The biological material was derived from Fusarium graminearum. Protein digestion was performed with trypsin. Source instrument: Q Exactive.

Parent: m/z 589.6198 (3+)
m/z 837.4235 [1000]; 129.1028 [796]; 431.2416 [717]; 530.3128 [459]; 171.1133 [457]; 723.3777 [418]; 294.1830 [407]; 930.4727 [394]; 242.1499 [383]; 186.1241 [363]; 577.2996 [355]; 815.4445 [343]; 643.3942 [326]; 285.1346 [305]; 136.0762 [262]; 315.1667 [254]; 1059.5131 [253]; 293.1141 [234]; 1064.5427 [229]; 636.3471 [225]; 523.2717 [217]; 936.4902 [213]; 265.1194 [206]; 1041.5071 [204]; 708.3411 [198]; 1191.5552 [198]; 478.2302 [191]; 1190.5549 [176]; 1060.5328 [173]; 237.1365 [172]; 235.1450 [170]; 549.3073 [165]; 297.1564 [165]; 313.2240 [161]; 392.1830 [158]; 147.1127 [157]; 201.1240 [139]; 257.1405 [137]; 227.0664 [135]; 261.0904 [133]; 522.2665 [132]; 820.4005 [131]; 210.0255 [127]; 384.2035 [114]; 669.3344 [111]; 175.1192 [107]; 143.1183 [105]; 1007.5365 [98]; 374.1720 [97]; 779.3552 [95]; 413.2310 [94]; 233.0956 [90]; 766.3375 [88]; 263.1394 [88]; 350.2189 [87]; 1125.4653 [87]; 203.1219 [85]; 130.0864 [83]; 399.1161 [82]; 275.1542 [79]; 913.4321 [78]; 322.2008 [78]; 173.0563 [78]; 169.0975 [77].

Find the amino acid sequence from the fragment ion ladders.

Precursor (3+) at m/z 589.6198: neutral mass 1765.838 Da.

The y series is read from the C-terminus and starts from water plus a proton (19.018):
y1 147.1127: +128.0949 = K
y2 294.1830: +147.0703 = F
y3 431.2416: +137.0586 = H
y4 530.3128: +99.0712 = V
y5 643.3942: +113.0814 = L/I
y7 815.4445: +172.0503 = a gap (could be D + G, in either order)
y8 930.4727: +115.0282 = D
y9 1059.5131: +129.0404 = E
y10 1190.5549: +131.0418 = M
Beyond the last y ion, up to the whole peptide (MH+): 576.29 = a stretch that the mass alone does not identify

The b series is read from the N-terminus and starts from a proton (1.007):
b2 186.1241: +185.1168 = a gap (could be G + K, in either order)
b3 315.1667: +129.0426 = E
b4 478.2302: +163.0635 = Y
b5 577.2996: +99.0694 = V
b6 708.3411: +131.0415 = M

Partial sequence: (185.1168 Da)EYVMED(172.0503 Da)LVHFK. L is written for L/I.

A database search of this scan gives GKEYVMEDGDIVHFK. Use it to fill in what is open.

GK weighs 185.116, for the gap of 185.1168.
GD weighs 172.048, for the gap of 172.0503.
Whole peptide: calculated 1765.835 Da, measured 1765.838.

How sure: secure
Peaks accounted for: 147.1127 = y1 +K, 294.1830 = y2 +F, 431.2416 = y3 +H, 530.3128 = y4 +V, 643.3942 = y5 +I, 322.2008 = y5^2, 815.4445 = y7 +GD, 930.4727 = y8 +D, 1059.5131 = y9 +E, 1190.5549 = y10 +M, 186.1241 = b2 +GK, 315.1667 = b3 +E, 478.2302 = b4 +Y, 577.2996 = b5 +V, 708.3411 = b6 +M, 129.1028 = y1-H2O, 130.0864 = y1-NH3, 413.2310 = y3-H2O, 1041.5071 = y9-H2O, 169.0975 = b2-NH3, 297.1564 = b3-H2O, 549.3073 = a5, 173.0563 = internal-DG, 233.0956 = internal-ME-CO, 235.1450 = internal-YV-CO, 237.1365 = internal-VH, 257.1405 = internal-HF-CO, 261.0904 = internal-ME, 263.1394 = internal-YV, 265.1194 = internal-EY-CO, 285.1346 = internal-HF, 293.1141 = internal-EY, 350.2189 = internal-IVH, 374.1720 = internal-EYV-H2O, 384.2035 = internal-VHF, 392.1830 = internal-EYV, 136.0762 = immonium Y, 1191.5552 = y10+i
Probably co-isolated: LGAVNSINFSR (2+, m/z 589.32): 171.1133 = b2, 175.1192 = y1, 242.1499 = b3, 636.3471 = y5, 723.3777 = y6, 837.4235 = y7, 936.4902 = y8, 1007.5365 = y9